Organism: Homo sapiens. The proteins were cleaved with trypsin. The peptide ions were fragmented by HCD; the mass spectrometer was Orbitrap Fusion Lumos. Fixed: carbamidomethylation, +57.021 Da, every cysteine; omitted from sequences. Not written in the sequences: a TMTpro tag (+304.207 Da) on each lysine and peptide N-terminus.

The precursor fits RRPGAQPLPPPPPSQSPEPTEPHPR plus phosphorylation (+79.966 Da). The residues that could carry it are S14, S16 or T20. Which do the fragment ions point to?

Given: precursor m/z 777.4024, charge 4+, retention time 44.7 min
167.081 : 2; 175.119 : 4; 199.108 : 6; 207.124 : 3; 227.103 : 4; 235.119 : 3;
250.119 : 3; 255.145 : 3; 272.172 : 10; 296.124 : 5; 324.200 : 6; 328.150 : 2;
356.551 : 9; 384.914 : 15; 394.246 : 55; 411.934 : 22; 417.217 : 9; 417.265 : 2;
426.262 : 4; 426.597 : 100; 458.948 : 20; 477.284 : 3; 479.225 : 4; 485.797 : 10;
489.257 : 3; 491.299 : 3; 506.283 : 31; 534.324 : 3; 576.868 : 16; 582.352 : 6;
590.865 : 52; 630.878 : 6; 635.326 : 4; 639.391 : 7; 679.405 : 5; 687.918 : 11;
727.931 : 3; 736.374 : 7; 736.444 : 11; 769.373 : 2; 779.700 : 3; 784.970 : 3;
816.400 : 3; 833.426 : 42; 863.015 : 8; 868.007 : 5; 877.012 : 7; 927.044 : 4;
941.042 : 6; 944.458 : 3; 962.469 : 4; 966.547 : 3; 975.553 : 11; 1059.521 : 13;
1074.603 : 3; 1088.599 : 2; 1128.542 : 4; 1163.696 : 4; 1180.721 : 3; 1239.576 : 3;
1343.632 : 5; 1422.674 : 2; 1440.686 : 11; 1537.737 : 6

Answer: S16 (RRPGAQPLPPPPPSQS[Phospho]PEPTEPHPR). When tested against b14++ at 877.012 and b15++ at 941.042, the placement at S16 holds and the placement at S14 does not. With the modification on S16 there is a fit to y7++ at 417.217, y7 at 833.426 and y9 at 1059.521; with it on T20 there is not.

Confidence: almost certain
Peak labels:
- y1 +R, 175.119
- y2 +P, 272.172
- y4 +PH, 506.283
- y5 +E, 635.326
- y6 +T, 736.374
- y7 +P, 833.426
- y7++, 417.217
- y8 +E, 962.469
- y9 +P, 1059.521
- b6++, 485.797
- b6+++, 324.200
- b7++ +P, 534.324
- b7+++, 356.551
- b8 +L, 1180.721
- b8++, 590.865
- b8+++, 394.246
- b9++ +P, 639.391
- b9+++, 426.597
- b10++ +P, 687.918
- b10+++, 458.948
- b11++ +P, 736.444
- b11+++, 491.299
- b12++ +P, 784.970
- b14++ +PS, 877.012
- b15++ +Q, 941.042
- y2-NH3, 255.145
- y4-NH3, 489.257
- y7-NH3, 816.400
- y8-H2O, 944.458
- y10-H3PO4, 1128.542
- y12-H3PO4, 1343.632
- y13-H3PO4, 1440.686
- y14-H3PO4, 1537.737
- y14-H3PO4++, 769.373
- b6-NH3++, 477.284
- b8-NH3, 1163.696
- b8-NH3++, 582.352
- b9-NH3++, 630.878
- b10-NH3++, 679.405
- b11-NH3++, 727.931
- b14-H2O++, 868.007
- b16-H3PO4++, 975.553
- b18-H3PO4++, 1088.599
- internal PT, 199.108
- internal PH-CO, 207.124
- internal PE, 227.103
- internal PH, 235.119
- internal EPT, 328.150